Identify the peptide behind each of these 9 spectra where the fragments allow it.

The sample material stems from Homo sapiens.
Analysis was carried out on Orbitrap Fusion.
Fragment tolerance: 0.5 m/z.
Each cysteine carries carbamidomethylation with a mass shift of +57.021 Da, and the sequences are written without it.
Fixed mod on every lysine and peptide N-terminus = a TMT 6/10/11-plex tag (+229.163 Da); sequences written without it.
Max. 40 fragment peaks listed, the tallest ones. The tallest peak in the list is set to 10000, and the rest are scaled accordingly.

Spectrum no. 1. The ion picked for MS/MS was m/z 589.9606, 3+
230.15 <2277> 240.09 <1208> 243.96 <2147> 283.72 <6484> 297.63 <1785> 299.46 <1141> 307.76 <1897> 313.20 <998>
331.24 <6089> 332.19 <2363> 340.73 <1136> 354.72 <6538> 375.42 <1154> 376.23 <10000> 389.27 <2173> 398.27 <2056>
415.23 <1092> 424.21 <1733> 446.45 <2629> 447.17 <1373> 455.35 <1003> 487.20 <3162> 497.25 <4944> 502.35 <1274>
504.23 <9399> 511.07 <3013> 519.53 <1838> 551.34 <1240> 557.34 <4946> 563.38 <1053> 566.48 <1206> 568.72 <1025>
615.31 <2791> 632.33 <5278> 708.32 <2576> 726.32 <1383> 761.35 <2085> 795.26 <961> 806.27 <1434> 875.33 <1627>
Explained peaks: 376.23 = y1 +K; 504.23 = y2 +Q; 632.33 = y3 +Q; 761.35 = y4 +E; 331.24 = b1 +T; 806.27 = b5; 447.17 = b6^2+ +S; 568.72 = b8^2+ +NE; 487.20 = y2-17; 615.31 = y3-17; 497.25 = b3-98; 708.32 = b5-98; 354.72 = b5-98^2+; 398.27 = b6-98^2+; 455.35 = b7-98^2+; 875.33 = y5 or b6-18; 557.34 = parent-98^3+
Proposed peptide: TPS[Phospho]PNSNEQQK (confidence 85%) or T[Phospho]PSPNSNEQQK (confidence 10%)
The fragments leave the site open.
Elemental formula: C65[13C]8H121N18[15N]2O28P; Calculated monoisotopic mass: 1766.8606 Da

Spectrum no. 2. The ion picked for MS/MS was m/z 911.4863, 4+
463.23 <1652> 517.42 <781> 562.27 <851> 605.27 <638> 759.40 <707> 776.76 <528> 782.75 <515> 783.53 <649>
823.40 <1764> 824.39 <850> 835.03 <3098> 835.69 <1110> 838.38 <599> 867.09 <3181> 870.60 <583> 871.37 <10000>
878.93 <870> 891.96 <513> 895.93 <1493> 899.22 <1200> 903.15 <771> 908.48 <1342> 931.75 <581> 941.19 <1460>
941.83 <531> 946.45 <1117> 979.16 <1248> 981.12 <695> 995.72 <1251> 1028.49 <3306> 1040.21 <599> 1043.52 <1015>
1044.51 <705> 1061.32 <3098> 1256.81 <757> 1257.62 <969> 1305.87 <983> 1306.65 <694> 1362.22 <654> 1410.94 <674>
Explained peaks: none made
Proposed peptide: no reliable match

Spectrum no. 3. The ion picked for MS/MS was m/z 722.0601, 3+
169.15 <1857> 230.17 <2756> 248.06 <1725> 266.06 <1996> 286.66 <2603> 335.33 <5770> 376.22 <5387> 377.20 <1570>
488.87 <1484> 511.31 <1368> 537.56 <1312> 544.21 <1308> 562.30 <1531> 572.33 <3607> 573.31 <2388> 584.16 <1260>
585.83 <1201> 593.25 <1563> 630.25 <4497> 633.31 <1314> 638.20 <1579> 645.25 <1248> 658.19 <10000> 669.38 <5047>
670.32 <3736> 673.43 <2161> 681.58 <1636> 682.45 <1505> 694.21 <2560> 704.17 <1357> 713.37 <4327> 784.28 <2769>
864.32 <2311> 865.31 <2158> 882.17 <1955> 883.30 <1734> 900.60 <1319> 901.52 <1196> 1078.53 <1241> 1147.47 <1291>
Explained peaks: 376.22 = y1 +K; 572.33 = y3 +PV; 286.66 = y3^2+; 669.38 = y4 +P; 335.33 = y4^2+; 900.60 = y7 +GSS; 544.21 = y9^2+ +SV; 593.25 = y10^2+ +V; 882.17 = b6; 1078.53 = b8 +PV; 784.28 = b6-98; 864.32 = b6-18; 1147.47 = b9-18; 584.16 = b10-98^2+ or y10-18^2+; 377.20 = y1 isotope
Proposed peptide: AVS[Phospho]LDSPVSVGSSPPVK (confidence 60%) or AVSLDS[Phospho]PVSVGSSPPVK (confidence 40%)
The fragments leave the site open.

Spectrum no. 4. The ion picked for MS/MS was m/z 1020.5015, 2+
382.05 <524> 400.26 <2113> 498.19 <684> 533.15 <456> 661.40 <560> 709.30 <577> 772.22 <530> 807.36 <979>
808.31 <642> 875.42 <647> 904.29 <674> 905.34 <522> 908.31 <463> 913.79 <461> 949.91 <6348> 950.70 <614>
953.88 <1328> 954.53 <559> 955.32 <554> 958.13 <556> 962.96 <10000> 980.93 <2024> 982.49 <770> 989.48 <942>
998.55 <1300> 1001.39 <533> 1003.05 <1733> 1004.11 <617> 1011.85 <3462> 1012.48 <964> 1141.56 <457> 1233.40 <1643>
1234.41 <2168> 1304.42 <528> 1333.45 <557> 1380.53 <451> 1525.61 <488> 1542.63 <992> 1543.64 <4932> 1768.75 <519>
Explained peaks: none made
Proposed peptide: none found

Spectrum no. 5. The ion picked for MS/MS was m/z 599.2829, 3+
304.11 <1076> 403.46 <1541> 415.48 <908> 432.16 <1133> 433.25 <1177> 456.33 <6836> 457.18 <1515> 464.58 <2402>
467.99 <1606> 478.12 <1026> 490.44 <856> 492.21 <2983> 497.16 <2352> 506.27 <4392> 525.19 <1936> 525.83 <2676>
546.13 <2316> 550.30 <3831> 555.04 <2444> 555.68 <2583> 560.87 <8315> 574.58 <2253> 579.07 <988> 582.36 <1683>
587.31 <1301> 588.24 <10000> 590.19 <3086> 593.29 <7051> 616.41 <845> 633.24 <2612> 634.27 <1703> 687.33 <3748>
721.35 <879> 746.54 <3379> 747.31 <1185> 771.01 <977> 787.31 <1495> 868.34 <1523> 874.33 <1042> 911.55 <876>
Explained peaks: 432.16 = y3 +AWR; 588.24 = y5 +GV; 687.33 = y6 +V; 911.55 = y8 +SH; 456.33 = y8^2+; 492.21 = b2 +FD; 633.24 = b9^2+; 787.31 = b5-98; 874.33 = b6-98; 506.27 = b7-98^2+; 555.68 = b8-98^2+ or b7^2+; 593.29 = parent-18^3+
Proposed peptide: FDS[Phospho]PESHVGVAWR (confidence 98%)
Elemental formula: C75[13C]4H116N20[15N]O25P; Calculated monoisotopic mass: 1794.8293 Da

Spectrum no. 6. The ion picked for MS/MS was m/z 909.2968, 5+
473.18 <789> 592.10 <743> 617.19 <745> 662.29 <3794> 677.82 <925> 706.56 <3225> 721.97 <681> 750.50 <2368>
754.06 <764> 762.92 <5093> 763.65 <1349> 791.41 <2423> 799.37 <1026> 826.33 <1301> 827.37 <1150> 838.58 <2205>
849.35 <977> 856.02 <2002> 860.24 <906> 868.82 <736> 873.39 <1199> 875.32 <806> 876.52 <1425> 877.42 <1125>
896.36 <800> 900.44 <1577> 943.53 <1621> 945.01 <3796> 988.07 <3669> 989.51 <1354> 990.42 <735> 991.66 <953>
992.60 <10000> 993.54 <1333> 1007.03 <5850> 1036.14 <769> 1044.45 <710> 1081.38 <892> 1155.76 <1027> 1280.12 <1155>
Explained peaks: none made
Proposed peptide: unknown

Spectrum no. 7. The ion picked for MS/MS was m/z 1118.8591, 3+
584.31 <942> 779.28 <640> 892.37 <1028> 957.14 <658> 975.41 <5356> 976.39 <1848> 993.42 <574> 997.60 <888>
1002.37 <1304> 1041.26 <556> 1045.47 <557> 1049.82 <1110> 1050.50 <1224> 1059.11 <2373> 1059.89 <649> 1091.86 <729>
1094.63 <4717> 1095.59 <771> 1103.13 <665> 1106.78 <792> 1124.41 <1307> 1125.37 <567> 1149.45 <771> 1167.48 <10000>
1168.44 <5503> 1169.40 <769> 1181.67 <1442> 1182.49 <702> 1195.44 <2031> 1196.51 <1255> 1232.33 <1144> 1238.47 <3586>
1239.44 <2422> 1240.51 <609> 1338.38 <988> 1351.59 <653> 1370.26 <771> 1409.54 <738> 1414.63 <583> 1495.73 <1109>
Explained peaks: none made
Proposed peptide: no peptide assigned

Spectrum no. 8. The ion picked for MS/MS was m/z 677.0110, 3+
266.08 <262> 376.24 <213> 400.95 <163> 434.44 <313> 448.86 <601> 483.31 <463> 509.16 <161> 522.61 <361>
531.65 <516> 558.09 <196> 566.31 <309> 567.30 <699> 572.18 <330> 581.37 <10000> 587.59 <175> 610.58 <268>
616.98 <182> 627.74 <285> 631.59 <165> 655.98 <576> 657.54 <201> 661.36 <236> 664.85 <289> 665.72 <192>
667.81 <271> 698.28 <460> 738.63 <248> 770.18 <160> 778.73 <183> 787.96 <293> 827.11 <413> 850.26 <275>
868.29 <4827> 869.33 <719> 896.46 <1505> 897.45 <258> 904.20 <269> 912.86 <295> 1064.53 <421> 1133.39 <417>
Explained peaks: none made
Proposed peptide: no reliable match

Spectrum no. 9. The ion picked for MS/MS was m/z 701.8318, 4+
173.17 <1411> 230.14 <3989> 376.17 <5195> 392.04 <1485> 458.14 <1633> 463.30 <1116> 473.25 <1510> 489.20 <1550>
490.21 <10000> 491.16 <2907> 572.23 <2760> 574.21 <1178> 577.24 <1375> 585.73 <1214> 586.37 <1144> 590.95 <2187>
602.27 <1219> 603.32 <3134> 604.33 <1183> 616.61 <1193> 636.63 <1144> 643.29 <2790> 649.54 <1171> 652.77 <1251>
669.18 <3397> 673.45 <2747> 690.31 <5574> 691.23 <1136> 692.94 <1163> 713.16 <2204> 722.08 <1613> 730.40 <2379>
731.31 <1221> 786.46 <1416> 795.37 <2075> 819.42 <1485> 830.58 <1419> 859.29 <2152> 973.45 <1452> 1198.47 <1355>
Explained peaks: 376.17 = y1 +K; 490.21 = y2 +N; 603.32 = y3 +L; 690.31 = y4 +S; 819.42 = y5 +E; 173.17 = b1^2+ +D; 458.14 = b2 +I; 572.23 = b3 +N; 643.29 = b4 +A; 730.40 = b5 +S; 859.29 = b6 +E; 722.08 = b11^2+; 473.25 = y2-17; 586.37 = y3-17; 1198.47 = b10-98; 673.45 = b11-98^2+; 795.37 = b13-98^2+ or y12-18^2+; 973.45 = y15^2+ or b7; 491.16 = y2 isotope; 604.33 = y3 isotope; 691.23 = y4 isotope; 731.31 = b5 isotope
Proposed peptide: DINASENGS[Phospho]VM[Oxidation]DEANLESLNK (confidence 98%)
Elemental formula: C106[13C]8H189N28[15N]2O47PS; Calculated monoisotopic mass: 2803.2989 Da